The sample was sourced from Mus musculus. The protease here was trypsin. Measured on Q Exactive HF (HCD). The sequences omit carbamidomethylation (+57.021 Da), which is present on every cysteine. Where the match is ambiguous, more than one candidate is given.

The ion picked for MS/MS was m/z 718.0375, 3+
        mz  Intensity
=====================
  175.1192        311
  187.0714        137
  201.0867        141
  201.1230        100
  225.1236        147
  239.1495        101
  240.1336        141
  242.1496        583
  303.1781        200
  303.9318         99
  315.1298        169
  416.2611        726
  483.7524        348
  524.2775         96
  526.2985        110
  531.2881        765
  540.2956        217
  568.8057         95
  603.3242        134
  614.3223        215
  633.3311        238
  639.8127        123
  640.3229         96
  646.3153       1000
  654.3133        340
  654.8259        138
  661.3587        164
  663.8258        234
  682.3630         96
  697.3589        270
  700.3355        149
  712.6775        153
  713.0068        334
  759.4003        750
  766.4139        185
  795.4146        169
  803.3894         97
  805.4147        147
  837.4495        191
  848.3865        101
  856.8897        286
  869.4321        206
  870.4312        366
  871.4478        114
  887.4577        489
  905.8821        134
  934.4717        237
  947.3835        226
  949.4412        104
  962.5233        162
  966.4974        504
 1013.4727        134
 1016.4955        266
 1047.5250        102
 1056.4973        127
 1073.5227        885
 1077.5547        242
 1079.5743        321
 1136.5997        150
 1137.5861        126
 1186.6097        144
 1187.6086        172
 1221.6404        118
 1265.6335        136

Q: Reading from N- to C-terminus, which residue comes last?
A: Arginine, R.

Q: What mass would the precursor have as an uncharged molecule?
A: M = (m/z − 1.00728) × 3 = 2151.091 Da.

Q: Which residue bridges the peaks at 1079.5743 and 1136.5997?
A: Gap of 57.0254 observed, consistent with residue mass 57.0215 for glycine (G).

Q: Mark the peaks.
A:
y5	646.3153
y9	1073.5227
y4	531.2881
y6	759.4003
y3	416.2611
int(QI)	242.1496
b9	966.4974
y7	887.4577
y7-NH3	870.4312
b9++	483.7524
b10	1079.5743
y1	175.1192
b13++	697.3589
y8	1016.4955
b12++	633.3311
b10++	540.2956
y2	303.1781
b8	837.4495
b7	766.4139
y10 iso1	1187.6086
int(GEQ)	315.1298
b11	1136.5997
y10	1186.6097
int(AE)	201.0867
int(AD)	187.0714
b12	1265.6335
y9-NH3	1056.4973
b11++	568.8057

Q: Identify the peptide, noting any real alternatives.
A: KKHADSVAELGEQIDN[Deamidated]LQR (confidence 98%)

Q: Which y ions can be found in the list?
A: y1, y2, y3, y4, y5, y6, y7, y8, y9 and y10.

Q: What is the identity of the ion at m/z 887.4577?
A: Peak at m/z 887.4577, assigned y7: the last 7 residues (QIDNLQR), charge 1+.